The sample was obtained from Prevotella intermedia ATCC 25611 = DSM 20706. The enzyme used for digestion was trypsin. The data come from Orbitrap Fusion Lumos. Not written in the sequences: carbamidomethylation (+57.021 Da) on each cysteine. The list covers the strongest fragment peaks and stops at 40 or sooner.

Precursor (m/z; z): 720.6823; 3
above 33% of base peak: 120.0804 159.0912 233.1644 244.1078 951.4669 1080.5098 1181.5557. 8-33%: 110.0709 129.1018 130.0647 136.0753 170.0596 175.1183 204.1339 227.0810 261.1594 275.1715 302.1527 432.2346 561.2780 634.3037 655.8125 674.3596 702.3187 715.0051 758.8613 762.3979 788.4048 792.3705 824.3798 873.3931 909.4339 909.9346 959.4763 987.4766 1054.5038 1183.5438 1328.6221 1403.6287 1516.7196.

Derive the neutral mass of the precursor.
Computed: 2159.025 Da. Method: (m/z − 1.00728) × 3.

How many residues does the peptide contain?
Peptide length = 19 residues.

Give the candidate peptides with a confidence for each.
WGVGLMLGYEYEKETEAGK
ID confidence: 0.99
Alternative assignments: -

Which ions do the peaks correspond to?
159.0912  immonium W
244.1078  b2
1403.6287  y12
909.9346  y16 2+ M+1
136.0753  immonium Y
129.1018  y1-H2O
715.0051  prec-NH3 3+
758.8613  y13 2+
702.3187  y12 2+
824.3798  y14 2+
909.4339  y16 2+
1183.5438  y10
1054.5038  y9
302.1527  GLM internal
634.3037  y6
204.1339  y2
987.4766  y18 2+
1516.7196  y13
762.3979  y7
275.1715  y3
959.4763  b9-H2O

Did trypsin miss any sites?
Yes; the enzyme missed 1, after K13.

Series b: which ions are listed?
b2.

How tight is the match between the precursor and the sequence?
Theory gives m/z 720.6821; the error is then +0.3 ppm.

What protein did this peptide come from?
Outer membrane protein beta-barrel domain-containing protein (CLI71_09310, A0A246ETZ5), residues 71 to 89 (other genes whose proteins hold it: 5).